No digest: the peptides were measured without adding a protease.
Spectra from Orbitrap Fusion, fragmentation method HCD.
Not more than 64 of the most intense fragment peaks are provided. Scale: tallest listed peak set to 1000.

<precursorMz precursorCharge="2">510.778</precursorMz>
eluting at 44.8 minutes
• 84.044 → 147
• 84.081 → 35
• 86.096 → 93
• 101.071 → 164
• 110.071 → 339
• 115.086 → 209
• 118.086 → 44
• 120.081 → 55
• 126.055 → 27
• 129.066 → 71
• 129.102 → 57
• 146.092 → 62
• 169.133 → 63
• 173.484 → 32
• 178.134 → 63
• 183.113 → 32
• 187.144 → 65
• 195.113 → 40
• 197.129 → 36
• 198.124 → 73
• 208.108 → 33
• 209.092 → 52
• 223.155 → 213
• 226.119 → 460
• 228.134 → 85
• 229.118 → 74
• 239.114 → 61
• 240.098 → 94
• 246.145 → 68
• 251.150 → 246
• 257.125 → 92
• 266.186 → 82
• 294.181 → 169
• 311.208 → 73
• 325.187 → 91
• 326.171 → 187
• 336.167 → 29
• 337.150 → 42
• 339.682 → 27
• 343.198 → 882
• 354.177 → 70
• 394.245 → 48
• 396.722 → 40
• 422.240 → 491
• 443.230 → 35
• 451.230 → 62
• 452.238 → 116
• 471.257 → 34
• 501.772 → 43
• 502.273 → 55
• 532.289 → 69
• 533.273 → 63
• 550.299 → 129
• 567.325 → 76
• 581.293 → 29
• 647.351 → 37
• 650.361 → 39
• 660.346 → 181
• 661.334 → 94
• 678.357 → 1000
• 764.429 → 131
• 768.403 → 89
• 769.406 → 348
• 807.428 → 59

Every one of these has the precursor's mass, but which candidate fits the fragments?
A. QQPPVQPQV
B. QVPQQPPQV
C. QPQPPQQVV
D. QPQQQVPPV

Answer: A

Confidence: almost certain, 99%
Ion assignments: 678.357 -> b6, 343.198 -> y3, 422.240 -> int(QPPV), 226.119 -> int(QP), 326.171 -> y3-NH3, 660.346 -> b6-H2O, 294.181 -> int(PPV), 101.071 -> a1, 84.044 -> immonium Q-NH3, 764.429 -> y7, 550.299 -> b5, 661.334 -> b6-NH3, 240.098 -> b2-NH3, 257.125 -> b2, 325.187 -> y3-H2O, 228.134 -> y2-H2O, 229.118 -> y2-NH3, 198.124 -> int(QP-CO), 354.177 -> b3, 532.289 -> b5-H2O, 246.145 -> y2, 169.133 -> int(PV-CO), 533.273 -> b5-NH3, 451.230 -> b4, 239.114 -> b2-H2O, 118.086 -> y1, 501.772 -> parent-H2O++, 337.150 -> b3-NH3, 195.113 -> int(PP), 650.361 -> a6, 647.351 -> int(PPVQPQ), 197.129 -> int(PV), 471.257 -> y4, 336.167 -> b3-H2O